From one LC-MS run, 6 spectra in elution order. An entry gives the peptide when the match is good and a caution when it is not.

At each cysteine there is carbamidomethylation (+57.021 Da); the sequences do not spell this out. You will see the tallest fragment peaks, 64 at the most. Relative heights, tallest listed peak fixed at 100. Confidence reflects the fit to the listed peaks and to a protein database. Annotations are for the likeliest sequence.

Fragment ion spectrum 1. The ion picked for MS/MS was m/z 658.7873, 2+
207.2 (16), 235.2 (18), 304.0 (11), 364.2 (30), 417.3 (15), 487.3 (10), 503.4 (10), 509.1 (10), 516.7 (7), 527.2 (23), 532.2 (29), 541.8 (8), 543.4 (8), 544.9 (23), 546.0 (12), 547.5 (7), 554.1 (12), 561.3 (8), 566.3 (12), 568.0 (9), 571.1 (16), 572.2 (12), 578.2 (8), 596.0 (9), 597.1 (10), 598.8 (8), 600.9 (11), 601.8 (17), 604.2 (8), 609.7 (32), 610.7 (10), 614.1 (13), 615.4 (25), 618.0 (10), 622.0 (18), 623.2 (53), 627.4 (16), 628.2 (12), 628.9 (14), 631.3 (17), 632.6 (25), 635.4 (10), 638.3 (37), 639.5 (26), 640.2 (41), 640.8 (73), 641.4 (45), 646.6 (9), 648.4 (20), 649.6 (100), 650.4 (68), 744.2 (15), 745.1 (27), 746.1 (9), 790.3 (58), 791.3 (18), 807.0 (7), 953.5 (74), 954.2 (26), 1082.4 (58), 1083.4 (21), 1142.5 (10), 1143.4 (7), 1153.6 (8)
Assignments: [(304.0, "y(2) +Q(+0.98)R"), (417.3, "y(3) +I"), (532.2, "y(4) +D"), (790.3, "y(6) +EE"), (953.5, "y(7) +Y"), (1082.4, "y(8) +E"), (541.8, "y(8)^2+"), (1153.6, "y(9) +A"), (235.2, "b(2) +YA"), (364.2, "b(3) +E"), (527.2, "b(4) +Y"), (1142.5, "b(9)"), (207.2, "a(2)"), (649.6, "precursor-18^2+"), (791.3, "y(6) iso1"), (1083.4, "y(8) iso1"), (1143.4, "b(9) iso1")]
Best hit: YAEYEEDIQ(+0.98)R - very high, 99%

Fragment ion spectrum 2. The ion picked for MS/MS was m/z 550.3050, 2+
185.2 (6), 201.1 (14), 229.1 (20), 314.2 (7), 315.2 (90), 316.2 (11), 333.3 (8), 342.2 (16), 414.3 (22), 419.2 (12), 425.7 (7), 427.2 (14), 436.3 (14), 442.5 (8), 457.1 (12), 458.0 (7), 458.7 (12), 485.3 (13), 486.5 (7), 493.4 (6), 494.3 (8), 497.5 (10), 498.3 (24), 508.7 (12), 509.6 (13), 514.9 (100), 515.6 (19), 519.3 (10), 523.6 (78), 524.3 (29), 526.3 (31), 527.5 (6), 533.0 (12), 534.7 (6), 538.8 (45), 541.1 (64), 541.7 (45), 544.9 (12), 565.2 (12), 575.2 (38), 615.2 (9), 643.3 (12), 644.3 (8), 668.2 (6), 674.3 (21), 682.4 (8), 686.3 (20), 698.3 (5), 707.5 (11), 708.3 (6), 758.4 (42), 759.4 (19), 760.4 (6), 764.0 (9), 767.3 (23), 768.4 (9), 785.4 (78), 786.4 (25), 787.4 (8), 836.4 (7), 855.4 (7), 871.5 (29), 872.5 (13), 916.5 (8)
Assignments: [(315.2, "y(3) +PAK"), (414.3, "y(4) +V"), (485.3, "y(5) +A"), (643.3, "y(7) +GT"), (758.4, "y(8) +N(+0.98)"), (871.5, "y(9) +L"), (436.3, "y(9)^2+"), (229.1, "b(2) +DL"), (342.2, "b(3) +L"), (457.1, "b(4) +N(+0.98)"), (615.2, "b(6) +GT"), (686.3, "b(7) +A"), (785.4, "b(8) +V"), (668.2, "b(7)-18"), (767.3, "b(8)-18"), (314.2, "a(3)"), (201.1, "a(2) or y(2)-17"), (541.1, "precursor-18^2+"), (759.4, "y(8) iso1"), (786.4, "b(8) iso1"), (872.5, "y(9) iso1")]
Best hit: DLLN(+0.98)GTAVPAK - very high, 99%

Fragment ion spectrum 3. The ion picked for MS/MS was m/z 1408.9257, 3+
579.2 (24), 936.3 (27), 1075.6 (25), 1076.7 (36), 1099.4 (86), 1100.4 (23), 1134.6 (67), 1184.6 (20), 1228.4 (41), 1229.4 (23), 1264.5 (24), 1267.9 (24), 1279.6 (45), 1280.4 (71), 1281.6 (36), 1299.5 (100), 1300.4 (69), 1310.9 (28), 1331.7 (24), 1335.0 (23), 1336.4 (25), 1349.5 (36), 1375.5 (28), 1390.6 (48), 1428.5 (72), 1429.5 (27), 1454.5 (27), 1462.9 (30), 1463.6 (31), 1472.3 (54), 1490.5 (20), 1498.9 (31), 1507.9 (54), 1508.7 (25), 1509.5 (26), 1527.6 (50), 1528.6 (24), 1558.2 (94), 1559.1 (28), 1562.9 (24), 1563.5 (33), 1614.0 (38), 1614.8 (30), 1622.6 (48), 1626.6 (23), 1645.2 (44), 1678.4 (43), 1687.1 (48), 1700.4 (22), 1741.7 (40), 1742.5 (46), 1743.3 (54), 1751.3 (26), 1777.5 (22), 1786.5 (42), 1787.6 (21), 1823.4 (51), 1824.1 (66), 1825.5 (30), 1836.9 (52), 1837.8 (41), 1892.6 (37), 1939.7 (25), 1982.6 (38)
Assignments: [(579.2, "y(5)"), (936.3, "y(8) +EEV"), (1099.4, "y(9) +Y"), (1228.4, "y(10) +E"), (1299.5, "y(11) +A"), (1428.5, "y(12) +E"), (1527.6, "y(13) +V"), (1626.6, "y(14) +V"), (1741.7, "y(15) +D"), (1279.6, "y(23)^2+"), (1472.3, "y(26)^2+ +EQQ"), (1507.9, "y(27)^2+ +A"), (1558.2, "y(28)^2+ +T"), (1622.6, "y(29)^2+ +Q"), (1687.1, "y(30)^2+ +E"), (1786.5, "y(32)^2+ +AQ"), (1836.9, "y(33)^2+ +T"), (1310.9, "y(35)^3+ +EQ"), (1939.7, "b(17)"), (1184.6, "b(21)^2+"), (1349.5, "b(24)^2+ +DDV"), (1463.6, "b(26)^2+ +VE"), (1498.9, "b(27)^2+ +A"), (1563.5, "b(28)^2+ +E"), (1645.2, "b(29)^2+ +Y"), (1823.4, "b(32)^2+ +EEV"), (1264.5, "b(11)-17"), (1700.4, "b(30)-18^2+"), (1100.4, "y(9) iso1"), (1229.4, "y(10) iso1"), (1300.4, "y(11) iso1"), (1429.5, "y(12) iso1"), (1528.6, "y(13) iso1"), (1742.5, "y(15) iso1")]
Best hit: MYEQTAQEQTAEQQSADQKGDDDVVEAEYEEVSDDDK selected as M+1 - moderate, 70%; or MYEQTAQEQ(+0.98)TAEQQSADQKGDDDVVEAEYEEVSDDDK - very low, 10%; or MYEQTAQEQTAEQQ(+0.98)SADQKGDDDVVEAEYEEVSDDDK - very low, 5%; or MYEQTAQEQTAEQ(+0.98)QSADQKGDDDVVEAEYEEVSDDDK - very low, 5%

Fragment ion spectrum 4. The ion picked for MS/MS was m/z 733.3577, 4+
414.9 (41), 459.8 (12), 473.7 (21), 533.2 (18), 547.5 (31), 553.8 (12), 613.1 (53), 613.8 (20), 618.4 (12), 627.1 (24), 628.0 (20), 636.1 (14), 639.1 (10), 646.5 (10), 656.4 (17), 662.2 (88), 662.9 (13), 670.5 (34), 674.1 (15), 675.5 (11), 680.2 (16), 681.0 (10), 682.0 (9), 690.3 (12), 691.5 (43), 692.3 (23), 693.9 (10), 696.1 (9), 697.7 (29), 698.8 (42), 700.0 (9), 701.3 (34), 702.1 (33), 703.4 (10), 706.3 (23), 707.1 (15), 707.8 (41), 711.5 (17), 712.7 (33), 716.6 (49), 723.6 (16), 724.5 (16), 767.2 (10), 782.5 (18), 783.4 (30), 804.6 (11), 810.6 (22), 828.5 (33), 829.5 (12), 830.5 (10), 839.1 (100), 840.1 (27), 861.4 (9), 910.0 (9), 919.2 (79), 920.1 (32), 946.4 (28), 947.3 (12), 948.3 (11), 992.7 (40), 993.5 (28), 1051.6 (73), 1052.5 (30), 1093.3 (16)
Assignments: [(618.4, "y(6)"), (828.5, "y(8) +PI"), (414.9, "y(8)^2+"), (674.1, "y(14)^2+"), (723.6, "y(15)^2+ +V"), (767.2, "y(16)^2+ +S"), (810.6, "y(17)^2+ +S"), (839.1, "y(18)^2+ +G"), (919.2, "y(19)^2+ +C"), (992.7, "y(20)^2+ +F"), (662.2, "y(20)^3+"), (716.6, "y(21)^3+ +Y"), (783.4, "b(7)"), (946.4, "b(8) +Y"), (473.7, "b(8)^2+"), (547.5, "b(9)^2+ +F"), (1051.6, "b(20)^2+"), (701.3, "b(20)^3+"), (613.1, "b(5) or y(19)^3+"), (829.5, "y(8) iso1"), (947.3, "b(8) iso1")]
Best hit: ADHCEGLYFCGSSVHPGAGVPIVLTSAK selected as M+1 - high, 90%

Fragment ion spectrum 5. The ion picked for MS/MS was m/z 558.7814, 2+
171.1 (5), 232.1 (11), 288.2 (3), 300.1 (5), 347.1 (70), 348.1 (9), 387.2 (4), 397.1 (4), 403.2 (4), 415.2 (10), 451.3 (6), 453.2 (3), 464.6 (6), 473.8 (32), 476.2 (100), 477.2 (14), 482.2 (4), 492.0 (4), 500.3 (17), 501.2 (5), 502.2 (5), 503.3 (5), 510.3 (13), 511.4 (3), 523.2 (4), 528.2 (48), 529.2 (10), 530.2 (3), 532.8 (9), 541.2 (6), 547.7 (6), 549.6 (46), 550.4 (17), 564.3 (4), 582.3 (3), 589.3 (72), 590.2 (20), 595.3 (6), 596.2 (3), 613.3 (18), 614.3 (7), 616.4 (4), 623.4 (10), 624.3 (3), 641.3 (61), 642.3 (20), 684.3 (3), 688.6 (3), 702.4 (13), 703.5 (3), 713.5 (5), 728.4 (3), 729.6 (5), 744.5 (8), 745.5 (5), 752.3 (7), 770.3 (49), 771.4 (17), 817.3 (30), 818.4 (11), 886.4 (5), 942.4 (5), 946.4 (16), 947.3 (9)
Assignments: [(232.1, "y(2) +GR"), (347.1, "y(3) +N(+0.98)"), (476.2, "y(4) +E"), (589.3, "y(5) +L"), (702.4, "y(6) +L"), (817.3, "y(7) +D"), (946.4, "y(8) +E"), (473.8, "y(8)^2+"), (171.1, "b(2) +GL"), (300.1, "b(3) +E"), (415.2, "b(4) +D"), (528.2, "b(5) +L"), (641.3, "b(6) +L"), (770.3, "b(7) +E"), (942.4, "b(9) +N(+0.98)G"), (684.3, "y(6)-18"), (397.1, "b(4)-18"), (510.3, "b(5)-18"), (623.4, "b(6)-18"), (752.3, "b(7)-18"), (387.2, "a(4)"), (500.3, "a(5)"), (613.3, "a(6)"), (549.6, "precursor-18^2+"), (477.2, "y(4) iso1"), (511.4, "b(5)-18 iso1"), (529.2, "b(5) iso1"), (590.2, "y(5) iso1"), (624.3, "b(6)-18 iso1"), (642.3, "b(6) iso1"), (703.5, "y(6) iso1"), (771.4, "b(7) iso1"), (818.4, "y(7) iso1"), (947.3, "y(8) iso1")]
Best hit: GLEDLLEN(+0.98)GR - very high, 98%

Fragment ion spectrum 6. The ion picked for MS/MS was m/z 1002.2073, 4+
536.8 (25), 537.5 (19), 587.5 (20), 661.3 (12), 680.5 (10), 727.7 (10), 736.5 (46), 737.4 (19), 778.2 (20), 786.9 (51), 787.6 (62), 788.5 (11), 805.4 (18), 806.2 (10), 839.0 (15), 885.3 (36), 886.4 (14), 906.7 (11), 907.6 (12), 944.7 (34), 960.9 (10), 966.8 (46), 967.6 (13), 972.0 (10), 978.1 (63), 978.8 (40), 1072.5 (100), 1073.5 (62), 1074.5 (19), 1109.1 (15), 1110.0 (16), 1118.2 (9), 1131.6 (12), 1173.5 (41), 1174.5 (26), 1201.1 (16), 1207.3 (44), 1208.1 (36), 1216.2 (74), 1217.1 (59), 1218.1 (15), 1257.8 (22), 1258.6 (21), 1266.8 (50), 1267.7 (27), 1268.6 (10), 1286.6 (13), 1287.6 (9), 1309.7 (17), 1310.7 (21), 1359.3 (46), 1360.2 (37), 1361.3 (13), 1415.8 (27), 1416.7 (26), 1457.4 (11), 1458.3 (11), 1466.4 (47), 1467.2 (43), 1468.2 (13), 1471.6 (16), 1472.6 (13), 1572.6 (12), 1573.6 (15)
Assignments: [(661.3, "y(6)"), (1072.5, "y(10)"), (536.8, "y(10)^2+"), (1173.5, "y(11) +T"), (587.5, "y(11)^2+"), (1286.6, "y(12) +L"), (1118.2, "y(20)^2+"), (1216.2, "y(22)^2+ +PV"), (1266.8, "y(23)^2+ +T"), (885.3, "b(8)"), (1471.6, "b(14)"), (736.5, "b(14)^2+"), (1572.6, "b(15) +T"), (786.9, "b(15)^2+"), (1309.7, "b(24)^2+"), (1359.3, "b(25)^2+ +V"), (1415.8, "b(26)^2+ +L"), (1466.4, "b(27)^2+ +T"), (886.4, "b(8) iso1"), (1174.5, "y(11) iso1"), (1287.6, "y(12) iso1"), (1472.6, "b(14) iso1")]
Best hit: HCGNIFGVVEDSGVTPVCCGDPMEVLTPNTVDAAQEK selected as M+3 - moderate, 80%; or HCGN(+0.98)IFGVVEDSGVTPVCCGDPMEVLTPNTVDAAQEK selected as M+2 - very low, 10%

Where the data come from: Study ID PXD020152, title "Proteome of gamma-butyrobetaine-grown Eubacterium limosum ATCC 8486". Species: Eubacterium limosum. Proteome of Eubacterium limosum grown on gamma-butyrobetaine to identify enzymes for its demethylation. Four biological replicate cultures were analyzed; comparison to lactate-grown cells comes from earlier datasets. Conditions of this sample: strain: ATCC 8486; genome: CP019962.1; material: cells; treatment: gamma-butyrobetaine as growth substrate; dose: 50 mM; medium: defined anaerobic low salt medium. Proteolysis was carried out with trypsin. Mass spectrometer: Orbitrap Fusion. Fragment masses are of low resolution, good to about 0.5 m/z.